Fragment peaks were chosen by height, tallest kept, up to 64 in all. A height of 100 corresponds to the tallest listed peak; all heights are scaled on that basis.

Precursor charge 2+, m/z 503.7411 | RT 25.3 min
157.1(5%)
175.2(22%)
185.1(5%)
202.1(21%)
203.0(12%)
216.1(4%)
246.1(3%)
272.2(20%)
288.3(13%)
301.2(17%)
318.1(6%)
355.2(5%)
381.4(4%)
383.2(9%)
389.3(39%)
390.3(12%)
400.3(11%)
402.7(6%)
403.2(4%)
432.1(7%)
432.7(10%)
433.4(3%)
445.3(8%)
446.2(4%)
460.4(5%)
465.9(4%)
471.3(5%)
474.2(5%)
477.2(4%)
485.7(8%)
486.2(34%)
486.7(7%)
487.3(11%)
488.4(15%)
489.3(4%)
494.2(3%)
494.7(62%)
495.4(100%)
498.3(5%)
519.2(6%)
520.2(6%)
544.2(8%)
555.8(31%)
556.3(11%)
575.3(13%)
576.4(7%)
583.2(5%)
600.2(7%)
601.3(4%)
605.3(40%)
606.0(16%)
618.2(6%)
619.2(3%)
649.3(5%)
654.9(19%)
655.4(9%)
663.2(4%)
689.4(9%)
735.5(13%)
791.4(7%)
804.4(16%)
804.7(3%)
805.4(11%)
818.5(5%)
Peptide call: SDDNSVTIR
Chance of being right: 99%
Monoisotopic mass: 1005.4727 Da
Explained intensity: 35%
Backbone bonds with an ion: 6 of 8
From protein: Adenylate kinase (AB1Y20_012494, A0AB34II17)
Position in protein: 194-202
Species: Prymnesium parvum
Order not shown by the fragments: S1-D2, T7-I8
Marked peaks:
- 175.2: y1
- 389.3: y3
- 488.4: y4
- 575.3: y5
- 689.4: y6
- 804.4: y7
- 402.7: y7(2+)
- 203.0: b2
- 318.1: b3
- 432.1: b4
- 519.2: b5
- 618.2: b6
- 157.1: y1-H2O
- 471.3: y4-NH3
- 185.1: b2-H2O
- 600.2: b6-H2O
- 288.3: y2 or y5(2+)
- 494.7: parent-H2O(2+)
- 390.3: y3 13C
- 489.3: y4 13C
- 619.2: b6 13C

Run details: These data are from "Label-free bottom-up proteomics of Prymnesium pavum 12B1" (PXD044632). Organism(s): Prymnesium parvum. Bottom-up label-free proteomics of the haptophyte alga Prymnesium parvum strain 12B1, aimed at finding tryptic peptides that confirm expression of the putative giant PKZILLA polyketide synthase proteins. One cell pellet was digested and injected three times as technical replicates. Recorded for this sample: strain: 12B1; material: lyophilized cell pellet; extract: tryptic peptides (urea/SDS lysate). Proteins were digested with trypsin. MS instrument: Orbitrap Fusion | fragmentation: CID. Expect fragment mass errors of up to 0.5 m/z.